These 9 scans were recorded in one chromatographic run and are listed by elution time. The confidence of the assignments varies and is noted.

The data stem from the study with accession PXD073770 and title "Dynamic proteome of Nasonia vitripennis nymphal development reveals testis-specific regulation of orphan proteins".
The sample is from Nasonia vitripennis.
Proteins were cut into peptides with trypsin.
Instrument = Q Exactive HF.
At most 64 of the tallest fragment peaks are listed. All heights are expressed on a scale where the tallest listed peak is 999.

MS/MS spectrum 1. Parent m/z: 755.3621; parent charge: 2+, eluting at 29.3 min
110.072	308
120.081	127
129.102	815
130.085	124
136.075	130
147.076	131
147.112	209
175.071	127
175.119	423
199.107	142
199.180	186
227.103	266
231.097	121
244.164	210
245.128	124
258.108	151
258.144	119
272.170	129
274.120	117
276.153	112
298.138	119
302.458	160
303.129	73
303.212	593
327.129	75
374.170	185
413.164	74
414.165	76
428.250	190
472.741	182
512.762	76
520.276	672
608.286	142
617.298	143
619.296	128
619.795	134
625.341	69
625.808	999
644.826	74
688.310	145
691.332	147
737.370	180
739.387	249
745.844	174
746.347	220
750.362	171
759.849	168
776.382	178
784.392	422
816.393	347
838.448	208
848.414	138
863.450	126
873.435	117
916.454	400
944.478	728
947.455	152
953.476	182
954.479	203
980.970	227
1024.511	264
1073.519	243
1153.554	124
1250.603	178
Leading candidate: EEPEADVNAEHLR picked at isotope +1
Certainty: 0.90
Matched intensity: 30%; Backbone bonds with an ion: 8 of 12; Stretches of unproven order: A9-L12
Peak labels:
175.119,y1
625.341,y5
739.387,y6
838.448,y7
953.476,y8
1024.511,y9
512.762,y9 2+
1153.554,y10
1250.603,y11
625.808,y11 2+
617.298,y11-NH3 2+
231.097,a2
745.844,prec-H2O 2+
746.347,prec-NH3 2+
298.138,internal PEA
413.164,internal PEAD
110.072,imm(H)
954.479,y8 13C

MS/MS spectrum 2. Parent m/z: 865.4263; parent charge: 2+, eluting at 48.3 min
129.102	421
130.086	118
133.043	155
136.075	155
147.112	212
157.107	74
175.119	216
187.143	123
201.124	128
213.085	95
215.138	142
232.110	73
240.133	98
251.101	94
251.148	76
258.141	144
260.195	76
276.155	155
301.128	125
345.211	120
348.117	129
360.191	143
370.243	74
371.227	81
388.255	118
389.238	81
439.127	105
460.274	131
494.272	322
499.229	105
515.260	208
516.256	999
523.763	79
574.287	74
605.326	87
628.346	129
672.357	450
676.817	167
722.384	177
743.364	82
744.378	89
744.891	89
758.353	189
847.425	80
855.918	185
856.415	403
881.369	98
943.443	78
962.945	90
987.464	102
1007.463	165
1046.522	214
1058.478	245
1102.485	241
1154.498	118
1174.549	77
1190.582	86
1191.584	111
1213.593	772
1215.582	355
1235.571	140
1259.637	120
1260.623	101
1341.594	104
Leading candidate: TIYHLDAEDPDAIEK
Certainty: 0.90
Matched intensity: 43%; Backbone bonds with an ion: 11 of 14; Stretches of unproven order: T1-I2, A7-E8, P10-D11
Peak labels:
147.112,y1
276.155,y2
389.238,y3
460.274,y4
672.357,y6
987.464,y9
1102.485,y10
1215.582,y11
676.817,y12 2+
758.353,y13 2+
215.138,b2
515.260,b4
628.346,b5
743.364,b6
943.443,b8
1058.478,b9
1341.594,b12
129.102,y1-H2O
130.086,y1-NH3
258.141,y2-H2O
371.227,y3-H2O
360.191,b3-H2O
187.143,a2
856.415,prec-H2O 2+
136.075,imm(Y)

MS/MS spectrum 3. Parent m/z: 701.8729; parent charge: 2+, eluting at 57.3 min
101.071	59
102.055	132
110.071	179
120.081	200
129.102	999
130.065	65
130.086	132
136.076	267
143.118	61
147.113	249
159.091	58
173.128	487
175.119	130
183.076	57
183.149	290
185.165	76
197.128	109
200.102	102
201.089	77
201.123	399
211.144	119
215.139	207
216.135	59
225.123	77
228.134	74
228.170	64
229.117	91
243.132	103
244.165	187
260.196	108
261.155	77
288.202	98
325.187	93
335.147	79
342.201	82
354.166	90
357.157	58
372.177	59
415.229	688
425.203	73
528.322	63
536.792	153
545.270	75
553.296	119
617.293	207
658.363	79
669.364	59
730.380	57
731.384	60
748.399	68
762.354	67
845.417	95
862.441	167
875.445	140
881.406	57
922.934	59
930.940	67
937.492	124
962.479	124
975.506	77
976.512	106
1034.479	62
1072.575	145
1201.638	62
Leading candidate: SLEPINGYIPGNK picked at isotope +1
Certainty: 0.99
Matched intensity: 47%; Backbone bonds with an ion: 7 of 12; Stretches of unproven order: S1-L2, P4-I5, G7-I9, P10-G11
Peak labels:
147.113,y1
261.155,y2
415.229,y4
748.399,y7
862.441,y8
1072.575,y10
536.792,y10 2+
201.123,b2
129.102,y1-H2O
130.086,y1-NH3
845.417,y8-NH3
173.128,a2
325.187,internal PIN
545.270,internal PINGY
102.055,imm(E)
136.076,imm(Y)

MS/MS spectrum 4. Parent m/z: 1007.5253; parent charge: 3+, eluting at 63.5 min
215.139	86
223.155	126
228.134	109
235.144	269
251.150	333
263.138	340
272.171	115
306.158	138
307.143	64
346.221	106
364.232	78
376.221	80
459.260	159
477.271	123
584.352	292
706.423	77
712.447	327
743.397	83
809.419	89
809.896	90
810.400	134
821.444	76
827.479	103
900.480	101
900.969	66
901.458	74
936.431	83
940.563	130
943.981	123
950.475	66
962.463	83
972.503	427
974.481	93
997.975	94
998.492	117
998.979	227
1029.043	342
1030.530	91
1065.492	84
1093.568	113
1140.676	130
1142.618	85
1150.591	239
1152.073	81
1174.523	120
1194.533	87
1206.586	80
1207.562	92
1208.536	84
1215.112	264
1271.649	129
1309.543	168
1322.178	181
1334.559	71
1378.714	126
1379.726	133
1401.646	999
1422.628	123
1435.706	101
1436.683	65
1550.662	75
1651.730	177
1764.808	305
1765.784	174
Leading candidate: YVLTLENELGSC[Carbamidomethyl]SAGANVTVIDKPSKPR picked at isotope +2
Certainty: 0.99
Matched intensity: 44%; Backbone bonds with an ion: 16 of 27; Stretches of unproven order: Y1-V2, C12-V18, T19-V20, P24-K26, P27-R28
Peak labels:
272.171,y2
584.352,y5
712.447,y6
827.479,y7
940.563,y8
1140.676,y10
900.480,y17 2+
943.981,y18 2+
972.503,y19 2+
1029.043,y20 2+
1093.568,y21 2+
1150.591,y22 2+
1215.112,y23 2+
1271.649,y24 2+
1322.178,y25 2+
1378.714,y26 2+
263.138,b2
376.221,b3
477.271,b4
1206.586,y23-NH3 2+
459.260,b4-H2O
235.144,a2
215.139,internal LT

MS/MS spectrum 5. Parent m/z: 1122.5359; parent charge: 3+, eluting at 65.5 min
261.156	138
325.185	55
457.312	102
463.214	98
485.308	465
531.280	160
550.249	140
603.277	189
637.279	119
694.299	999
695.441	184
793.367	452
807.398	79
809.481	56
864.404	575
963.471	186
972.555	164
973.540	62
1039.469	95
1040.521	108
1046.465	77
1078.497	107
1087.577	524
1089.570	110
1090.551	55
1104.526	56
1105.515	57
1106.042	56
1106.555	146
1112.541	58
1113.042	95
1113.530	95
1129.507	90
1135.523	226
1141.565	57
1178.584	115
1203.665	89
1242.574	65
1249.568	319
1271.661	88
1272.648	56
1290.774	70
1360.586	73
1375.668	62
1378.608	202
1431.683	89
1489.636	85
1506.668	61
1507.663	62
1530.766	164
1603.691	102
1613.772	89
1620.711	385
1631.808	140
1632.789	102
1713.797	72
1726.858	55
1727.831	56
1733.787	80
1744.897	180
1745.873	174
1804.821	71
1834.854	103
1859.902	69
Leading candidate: KVSGLPINYDPSC[Carbamidomethyl]VTINQENGDVAVGSSSDNK picked at isotope +1
Certainty: 0.99
Matched intensity: 74%; Backbone bonds with an ion: 23 of 31; Stretches of unproven order: K1-L5, P6-I7, P11-S12, S29-D30, N31-K32
Peak labels:
261.156,y2
463.214,y4
550.249,y5
637.279,y6
694.299,y7
793.367,y8
864.404,y9
963.471,y10
1078.497,y11
1135.523,y12
1249.568,y13
1378.608,y14
1506.668,y15
1620.711,y16
1733.787,y17
1834.854,y18
485.308,b5
695.441,b7
809.481,b8
972.555,b9
1087.577,b10
1271.661,b12
1431.683,b13
1530.766,b14
1631.808,b15
1744.897,b16
1360.586,y14-H2O
1489.636,y15-NH3
1603.691,y16-NH3
807.398,b15-H2O 2+
1242.574,b23-NH3 2+
457.312,a5
325.185,internal PIN
603.277,internal PINYD
1507.663,y15 13C

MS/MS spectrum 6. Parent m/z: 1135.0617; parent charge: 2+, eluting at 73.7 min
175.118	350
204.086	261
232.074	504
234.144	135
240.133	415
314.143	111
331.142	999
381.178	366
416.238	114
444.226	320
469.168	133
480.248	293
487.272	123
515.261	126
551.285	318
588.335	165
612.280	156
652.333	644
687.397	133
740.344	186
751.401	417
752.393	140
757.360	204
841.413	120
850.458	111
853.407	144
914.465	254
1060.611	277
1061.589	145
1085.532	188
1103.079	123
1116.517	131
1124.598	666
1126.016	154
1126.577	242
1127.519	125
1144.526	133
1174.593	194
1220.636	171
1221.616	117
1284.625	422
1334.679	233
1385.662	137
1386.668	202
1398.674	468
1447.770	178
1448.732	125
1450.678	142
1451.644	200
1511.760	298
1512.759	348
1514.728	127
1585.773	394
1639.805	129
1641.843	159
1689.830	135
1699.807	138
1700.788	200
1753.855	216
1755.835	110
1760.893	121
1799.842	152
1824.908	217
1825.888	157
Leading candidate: AC[Carbamidomethyl]VIANQLNC[Carbamidomethyl]PLYVTAVM[Oxidation]SK picked at isotope +1
Certainty: 0.99
Matched intensity: 63%; Backbone bonds with an ion: 16 of 19; Stretches of unproven order: A1-C2, P11-L12, S19-K20
Peak labels:
234.144,y2
381.178,y3
480.248,y4
551.285,y5
652.333,y6
751.401,y7
914.465,y8
1124.598,y10
1284.625,y11
1398.674,y12
1511.760,y13
1639.805,y14
1753.855,y15
1824.908,y16
232.074,b2
331.142,b3
444.226,b4
515.261,b5
757.360,b7
1144.526,b10
588.335,y6-CH4SO
687.397,y7-CH4SO
850.458,y8-CH4SO
1220.636,y11-CH4SO
1334.679,y12-CH4SO
1760.893,y16-CH4SO
612.280,b6-NH3
740.344,b7-NH3
853.407,b8-NH3
1699.807,b15-H2O
1700.788,b15-NH3
487.272,a5
314.143,internal ANQ
1512.759,y13 13C

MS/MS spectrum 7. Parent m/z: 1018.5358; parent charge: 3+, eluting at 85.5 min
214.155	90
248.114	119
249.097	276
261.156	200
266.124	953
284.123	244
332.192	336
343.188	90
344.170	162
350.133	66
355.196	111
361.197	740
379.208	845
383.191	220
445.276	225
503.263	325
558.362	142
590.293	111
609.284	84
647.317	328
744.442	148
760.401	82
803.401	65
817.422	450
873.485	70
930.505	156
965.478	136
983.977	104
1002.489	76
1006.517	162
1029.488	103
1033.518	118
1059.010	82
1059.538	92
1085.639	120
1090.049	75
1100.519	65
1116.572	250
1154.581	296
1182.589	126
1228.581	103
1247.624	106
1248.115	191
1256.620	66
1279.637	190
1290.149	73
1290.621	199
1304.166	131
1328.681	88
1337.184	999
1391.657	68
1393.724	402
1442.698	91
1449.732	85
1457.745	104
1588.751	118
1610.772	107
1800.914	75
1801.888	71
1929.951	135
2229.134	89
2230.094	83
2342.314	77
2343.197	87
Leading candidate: HQIPIVYEQELSREEDVLEWLIANK picked at isotope +2
Certainty: 0.99
Matched intensity: 58%; Backbone bonds with an ion: 12 of 24; Stretches of unproven order: P4-V6, Y7-D16, N24-K25
Peak labels:
261.156,y2
332.192,y3
445.276,y4
558.362,y5
744.442,y6
873.485,y7
1085.639,y9
1182.589,y19 2+
1337.184,y22 2+
1393.724,y23 2+
1457.745,y24 2+
266.124,b2
379.208,b3
983.977,b16 2+
1033.518,b17 2+
1090.049,b18 2+
1154.581,b19 2+
1247.624,b20 2+
1304.166,b21 2+
1279.637,y21-H2O 2+
1328.681,y22-NH3 2+
248.114,b2-H2O
249.097,b2-NH3
361.197,b3-H2O
1248.115,b20 2+ 13C

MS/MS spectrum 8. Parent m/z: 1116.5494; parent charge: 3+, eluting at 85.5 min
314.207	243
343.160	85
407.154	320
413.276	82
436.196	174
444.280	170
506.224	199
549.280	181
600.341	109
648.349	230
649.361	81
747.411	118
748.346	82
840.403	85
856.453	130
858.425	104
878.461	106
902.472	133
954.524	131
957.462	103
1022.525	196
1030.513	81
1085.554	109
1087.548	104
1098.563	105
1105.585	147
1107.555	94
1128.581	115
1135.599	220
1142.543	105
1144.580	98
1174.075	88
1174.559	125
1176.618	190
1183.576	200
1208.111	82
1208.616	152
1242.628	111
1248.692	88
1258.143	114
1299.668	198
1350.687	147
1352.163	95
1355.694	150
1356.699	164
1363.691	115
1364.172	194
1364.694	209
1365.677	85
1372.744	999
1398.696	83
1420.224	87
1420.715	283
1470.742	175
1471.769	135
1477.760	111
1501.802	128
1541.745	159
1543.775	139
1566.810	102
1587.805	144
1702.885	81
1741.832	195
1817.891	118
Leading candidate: TATENEAN[Deamidated]VELLAQVESFSKPEVSWYFAGK picked at isotope +2
Certainty: 0.30
Competing matches: TATENEANVELLAQ[Deamidated]VESFSKPEVSWYFAGK picked at isotope +2, probability 0.15; TATENEANVELLAQVESFSKPEVSWYFAGK picked at isotope +3, probability 0.10
The 1 Da shift has two readings: isotope or deamidation.
Peak labels for the leading candidate:
858.425,y7
1183.576,y10
1398.696,y12
1030.513,y18 2+
1208.111,y21 2+
1350.687,y24 2+
840.403,y7-H2O
1208.616,y21 2+ 13C

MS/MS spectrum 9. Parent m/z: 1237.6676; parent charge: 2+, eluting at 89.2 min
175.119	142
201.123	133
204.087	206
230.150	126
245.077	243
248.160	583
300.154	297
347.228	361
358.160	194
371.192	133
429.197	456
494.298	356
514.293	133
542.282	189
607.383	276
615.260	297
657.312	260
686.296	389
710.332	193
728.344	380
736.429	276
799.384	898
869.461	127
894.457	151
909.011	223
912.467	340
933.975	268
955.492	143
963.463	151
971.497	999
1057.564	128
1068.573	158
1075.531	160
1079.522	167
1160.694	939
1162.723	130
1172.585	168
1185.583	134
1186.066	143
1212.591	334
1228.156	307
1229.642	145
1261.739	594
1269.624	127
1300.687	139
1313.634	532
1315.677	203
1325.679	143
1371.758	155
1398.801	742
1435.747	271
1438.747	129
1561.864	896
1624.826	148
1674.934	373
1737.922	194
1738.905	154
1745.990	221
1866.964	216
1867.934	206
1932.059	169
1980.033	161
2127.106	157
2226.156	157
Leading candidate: ALDEIDAAIYHTPTLIELFVTK picked at isotope +1
Certainty: 0.99
Matched intensity: 71%; Backbone bonds with an ion: 16 of 21; Stretches of unproven order: A1-D3, P13-L15, T21-K22
Peak labels:
248.160,y2
347.228,y3
494.298,y4
607.383,y5
736.429,y6
1160.694,y10
1261.739,y11
1398.801,y12
1561.864,y13
1674.934,y14
1745.990,y15
909.011,y16 2+
1932.059,y17
300.154,b3
429.197,b4
542.282,b5
657.312,b6
728.344,b7
799.384,b8
912.467,b9
1075.531,b10
1212.591,b11
1313.634,b12
1624.826,b15
1737.922,b16
869.461,b16 2+
1866.964,b17
933.975,b17 2+
1980.033,b18
2127.106,b19
2226.156,b20
230.150,y2-H2O
710.332,b7-H2O
894.457,b9-H2O
1228.156,prec-H2O 2+
201.123,internal VT
245.077,internal DE
358.160,internal LDE
371.192,internal IDAA